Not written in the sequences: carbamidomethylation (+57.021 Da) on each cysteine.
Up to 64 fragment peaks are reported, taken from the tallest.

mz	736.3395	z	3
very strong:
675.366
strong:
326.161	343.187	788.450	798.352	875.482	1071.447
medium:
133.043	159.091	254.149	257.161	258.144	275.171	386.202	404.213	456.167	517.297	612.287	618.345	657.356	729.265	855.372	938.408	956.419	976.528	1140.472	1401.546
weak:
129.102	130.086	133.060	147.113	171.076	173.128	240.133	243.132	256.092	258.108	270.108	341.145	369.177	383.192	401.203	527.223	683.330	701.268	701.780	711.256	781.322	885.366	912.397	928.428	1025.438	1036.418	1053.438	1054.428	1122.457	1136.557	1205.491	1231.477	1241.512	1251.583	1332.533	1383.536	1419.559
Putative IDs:
1. WRPGDADGTDCTSIGTIEQK (very high)
Mods: only the fixed ones; Monoisotopic mass: 2205.9961 Da; Precursor error: +0.3 ppm; Intensity explained: 84%; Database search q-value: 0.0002
Annotated peaks: 129.102 y1-H2O | 130.086 y1-NH3 | 133.043 immonium C(cam) | 147.113 y1 | 159.091 immonium W | 243.132 internal IE | 257.161 y2-H2O | 258.108 internal EQ | 258.144 y2-NH3 | 270.108 internal PGD | 275.171 y2 | 326.161 b2-NH3 | 341.145 internal PGDA | 343.187 b2 | 386.202 y3-H2O | 401.203 internal GTIE | 404.213 y3 | 517.297 y4 | 527.223 b10-H2O²⁺ | 612.287 b5 | 618.345 y5 | 657.356 y6-H2O | 675.366 y6 | 683.330 b6 | 781.322 b7-NH3 | 788.450 y7 | 798.352 b7 | 855.372 b8 | 875.482 y8 | 928.428 a9 | 938.408 b9-H2O | 956.419 b9 | 976.528 y9 | 1053.438 b10-H2O | 1054.428 b10-NH3 | 1071.447 b10 | 1136.557 y10 | 1231.477 b11 | 1251.583 y11 | 1332.533 b12 | 1401.546 b13-H2O | 1419.559 b13

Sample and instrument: Experimental condition: material: cells. The enzyme used for digestion was trypsin. Measurements were performed with Orbitrap Fusion Lumos as the instrument.